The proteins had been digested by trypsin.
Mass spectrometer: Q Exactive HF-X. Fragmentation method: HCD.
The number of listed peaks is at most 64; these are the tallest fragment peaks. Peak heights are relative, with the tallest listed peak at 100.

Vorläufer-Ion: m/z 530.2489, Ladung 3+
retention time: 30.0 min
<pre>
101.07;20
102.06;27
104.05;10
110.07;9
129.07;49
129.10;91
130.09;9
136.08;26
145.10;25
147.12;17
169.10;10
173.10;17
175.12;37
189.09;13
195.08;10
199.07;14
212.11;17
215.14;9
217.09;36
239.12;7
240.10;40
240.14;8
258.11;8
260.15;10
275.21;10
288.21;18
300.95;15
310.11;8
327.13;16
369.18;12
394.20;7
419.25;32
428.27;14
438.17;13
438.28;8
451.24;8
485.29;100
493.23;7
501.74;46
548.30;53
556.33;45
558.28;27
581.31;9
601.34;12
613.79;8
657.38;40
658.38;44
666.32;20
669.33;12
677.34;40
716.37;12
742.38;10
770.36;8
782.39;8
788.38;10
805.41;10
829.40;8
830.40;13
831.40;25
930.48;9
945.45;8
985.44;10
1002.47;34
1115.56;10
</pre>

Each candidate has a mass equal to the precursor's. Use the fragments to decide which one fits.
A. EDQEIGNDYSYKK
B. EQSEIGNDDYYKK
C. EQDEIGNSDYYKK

Answer: B (EQSEIGNDDYYKK).

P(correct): 0.99
Peaks accounted for:
- 129.10: y1-H2O
- 501.74: y8²⁺
- 240.10: b2-H2O
- 1002.47: y8
- 102.06: a1
- 558.28: y9²⁺
- 136.08: immonium Y
- 831.40: y6
- 666.32: y11²⁺
- 101.07: immonium Q
- 147.12: y1
- 327.13: b3-H2O
- 716.37: y5
- 601.34: y4
- 275.21: y2
- 1115.56: y9
- 985.44: y8-NH3
- 130.09: y1-NH3
- 945.45: y7
- 438.28: y3
- 613.79: y10-H2O²⁺
- 258.11: b2
- 493.23: y8-NH3²⁺